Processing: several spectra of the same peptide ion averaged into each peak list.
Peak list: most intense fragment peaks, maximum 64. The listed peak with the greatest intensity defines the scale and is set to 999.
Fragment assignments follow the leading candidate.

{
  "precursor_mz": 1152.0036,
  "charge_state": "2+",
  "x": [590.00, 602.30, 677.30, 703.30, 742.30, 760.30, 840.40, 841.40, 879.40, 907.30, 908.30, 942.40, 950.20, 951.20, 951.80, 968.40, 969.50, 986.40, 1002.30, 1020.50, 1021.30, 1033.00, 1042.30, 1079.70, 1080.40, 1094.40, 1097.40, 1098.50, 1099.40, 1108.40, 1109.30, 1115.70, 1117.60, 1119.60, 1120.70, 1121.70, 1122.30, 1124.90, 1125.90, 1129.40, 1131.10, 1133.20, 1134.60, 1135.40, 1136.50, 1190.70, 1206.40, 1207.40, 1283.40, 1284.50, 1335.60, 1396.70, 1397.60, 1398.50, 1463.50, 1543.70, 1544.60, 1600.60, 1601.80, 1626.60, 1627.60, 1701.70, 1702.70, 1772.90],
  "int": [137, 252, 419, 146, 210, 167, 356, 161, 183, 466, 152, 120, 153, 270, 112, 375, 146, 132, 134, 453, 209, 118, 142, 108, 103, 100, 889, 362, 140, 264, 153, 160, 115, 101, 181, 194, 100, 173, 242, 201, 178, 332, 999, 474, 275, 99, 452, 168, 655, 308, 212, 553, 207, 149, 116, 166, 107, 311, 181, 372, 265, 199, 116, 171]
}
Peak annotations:
- 590.00: y5
- 677.30: y6
- 840.40: y7
- 968.40: y8
- 1097.40: y9
- 1283.40: y10
- 1396.70: y11
- 1543.70: y12
- 1600.60: y13
- 1701.70: y14
- 1772.90: y15
- 602.30: b5
- 703.30: b6
- 760.30: b7
- 907.30: b8
- 1020.50: b9
- 1206.40: b10
- 1335.60: b11
- 1463.50: b12
- 1626.60: b13
- 1080.40: y9-NH3
- 742.30: b7-H2O
- 879.40: a8
- 841.40: y7 13C
- 908.30: b8 13C
- 969.50: y8 13C
- 1098.50: y9 13C
- 1207.40: b10 13C
- 1284.50: y10 13C
- 1397.60: y11 13C
- 1544.60: y12 13C
- 1627.60: b13 13C
- 1702.70: y14 13C
Call: Q[-17.0265]QYQATGFLWEQYSDQDGR - secure, 99%
Calculated monoisotopic mass: 2301.9927 Da | Species: Rattus norvegicus | Residues whose order the peaks leave open: Q1-Q4, D15-R19

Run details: The sample analysed here came from Rattus norvegicus. Ions fragmented via CID. Fragment tolerance: 0.5 m/z.